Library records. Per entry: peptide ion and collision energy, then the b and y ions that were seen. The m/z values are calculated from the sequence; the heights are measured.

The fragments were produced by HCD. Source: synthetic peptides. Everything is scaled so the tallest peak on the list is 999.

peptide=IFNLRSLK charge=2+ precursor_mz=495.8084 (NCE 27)
147.113	220	y1
260.197	30	y2
261.160	240	b2
347.229	30	y3
365.732	110	y6^2
375.203	70	b3
439.266	589	y7^2
503.330	80	y4
616.414	120	y5
644.388	50	b5
730.457	999	y6
844.504	300	b7
877.525	529	y7

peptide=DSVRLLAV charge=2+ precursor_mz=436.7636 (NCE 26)
118.086	519	y1
189.123	470	y2
203.066	80	b2
286.164	50	b5^2
342.706	90	b6^2
378.224	40	b7^2
458.236	80	b4
571.320	240	b5
571.393	90	y5
670.461	150	y6
684.404	899	b6
755.441	999	b7

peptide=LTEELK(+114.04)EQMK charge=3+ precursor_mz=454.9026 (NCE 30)
147.113	400	y1
215.139	450	b2
278.153	390	y2
344.182	40	b3
406.212	230	y3
445.742	230	y6^2
473.224	220	b4
510.263	60	y7^2
535.254	999	y4
574.784	50	y8^2
586.308	50	b5
625.308	290	y9^2
777.392	599	y5
890.476	390	y6
1019.519	480	y7
1148.562	40	y8

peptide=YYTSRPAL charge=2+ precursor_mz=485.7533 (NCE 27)
132.102	10	y1
300.192	30	y3
327.134	130	b2
404.222	10	y7^2
428.182	20	b3
456.293	20	y4
543.325	130	y5
644.373	999	y6
671.315	30	b5
807.436	200	y7

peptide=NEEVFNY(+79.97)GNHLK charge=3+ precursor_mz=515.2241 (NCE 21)
147.113	50	y1
244.093	430	b2
260.197	90	y2
373.135	120	b3
463.200	140	y7^2
472.204	50	b4
536.734	849	y8^2
568.320	50	y5
586.268	839	y9^2
650.790	999	y10^2
715.311	240	y11^2
925.393	100	y7
1072.461	30	y8